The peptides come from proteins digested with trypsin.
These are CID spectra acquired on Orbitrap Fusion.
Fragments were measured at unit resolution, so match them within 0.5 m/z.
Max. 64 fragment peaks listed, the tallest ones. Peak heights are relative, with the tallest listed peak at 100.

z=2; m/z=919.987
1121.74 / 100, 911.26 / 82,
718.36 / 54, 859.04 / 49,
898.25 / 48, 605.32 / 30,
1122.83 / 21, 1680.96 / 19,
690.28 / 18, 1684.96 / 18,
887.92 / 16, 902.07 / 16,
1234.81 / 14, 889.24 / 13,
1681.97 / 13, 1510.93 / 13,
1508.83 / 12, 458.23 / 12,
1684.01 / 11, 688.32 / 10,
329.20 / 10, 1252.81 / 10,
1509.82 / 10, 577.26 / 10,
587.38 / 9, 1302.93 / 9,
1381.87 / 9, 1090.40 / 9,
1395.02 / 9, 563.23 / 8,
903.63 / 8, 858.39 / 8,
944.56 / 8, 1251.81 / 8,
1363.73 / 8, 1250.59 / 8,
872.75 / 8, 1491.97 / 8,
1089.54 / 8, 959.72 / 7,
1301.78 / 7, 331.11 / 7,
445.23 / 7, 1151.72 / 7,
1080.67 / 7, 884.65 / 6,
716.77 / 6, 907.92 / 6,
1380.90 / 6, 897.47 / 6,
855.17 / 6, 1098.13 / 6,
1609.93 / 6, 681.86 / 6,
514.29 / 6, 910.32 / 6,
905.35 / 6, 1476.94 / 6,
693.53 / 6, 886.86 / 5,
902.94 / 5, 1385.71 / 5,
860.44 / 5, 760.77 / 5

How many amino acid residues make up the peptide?
Residue count: 14.

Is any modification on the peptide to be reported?
Yes. Modification list: a TMT 6/10/11-plex tag on the N-terminus and carbamidomethylation on C3.

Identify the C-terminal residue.
Arginine (R).

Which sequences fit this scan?
  [+229.1629]-TNC[+57.0215]LPGSYQLLTSR - 0.99

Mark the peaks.
y10 at 1121.74 | prec-H2O++ at 911.26 | b4 at 718.36 | b3 at 605.32 | y10 13C at 1122.83 | a4 at 690.28 | y11 at 1234.81 | y13 at 1508.83 | y4-H2O at 458.23 | y13 13C at 1509.82 | a3 at 577.26 | b3-H2O at 587.38 | y12 at 1395.02 | b10 at 1363.73 | b9 at 1250.59 | b6 at 872.75 | y13-NH3 at 1491.97 | b7 at 959.72 | b1 at 331.11 | b2 at 445.23 | b11 at 1476.94